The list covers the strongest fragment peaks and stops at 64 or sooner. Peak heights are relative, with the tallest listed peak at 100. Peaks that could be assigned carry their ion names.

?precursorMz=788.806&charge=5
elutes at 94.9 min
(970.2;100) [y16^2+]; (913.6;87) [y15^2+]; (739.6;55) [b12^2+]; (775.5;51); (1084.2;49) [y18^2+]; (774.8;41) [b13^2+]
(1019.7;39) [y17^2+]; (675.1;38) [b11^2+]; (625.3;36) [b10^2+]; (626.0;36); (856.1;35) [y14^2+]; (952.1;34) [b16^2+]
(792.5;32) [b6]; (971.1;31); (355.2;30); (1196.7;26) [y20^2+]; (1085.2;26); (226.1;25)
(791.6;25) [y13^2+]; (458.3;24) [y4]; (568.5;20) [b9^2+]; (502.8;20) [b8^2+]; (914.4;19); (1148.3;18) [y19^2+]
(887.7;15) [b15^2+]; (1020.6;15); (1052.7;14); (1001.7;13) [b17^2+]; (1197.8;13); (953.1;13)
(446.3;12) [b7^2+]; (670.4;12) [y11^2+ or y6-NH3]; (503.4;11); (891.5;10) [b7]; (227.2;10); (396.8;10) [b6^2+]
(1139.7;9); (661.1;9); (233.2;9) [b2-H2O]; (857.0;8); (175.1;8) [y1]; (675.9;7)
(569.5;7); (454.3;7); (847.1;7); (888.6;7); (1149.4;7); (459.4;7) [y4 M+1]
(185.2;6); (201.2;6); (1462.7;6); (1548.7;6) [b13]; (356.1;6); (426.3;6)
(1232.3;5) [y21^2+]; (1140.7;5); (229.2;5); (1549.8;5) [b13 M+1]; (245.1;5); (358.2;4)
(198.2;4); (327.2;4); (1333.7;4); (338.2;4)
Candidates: {"LHK(ac)AHYVLMNVEAPQEVIDELETTFRFNDAVIR": "90%"}
Chemical formula: C177H275N47O53S
Calculated mass: 3938.9989 Da
Intensity explained: 65%
Bonds covered: 17 of 32
Neutral mass: 3938.994 Da
Residues whose order the peaks leave open: L1-Y6, L21-D29, A30-I32

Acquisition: The protease used was trypsin. The measurements used Orbitrap Fusion as the mass spectrometer and HCD for fragmentation. Fragment m/z values are accurate only to about 0.5.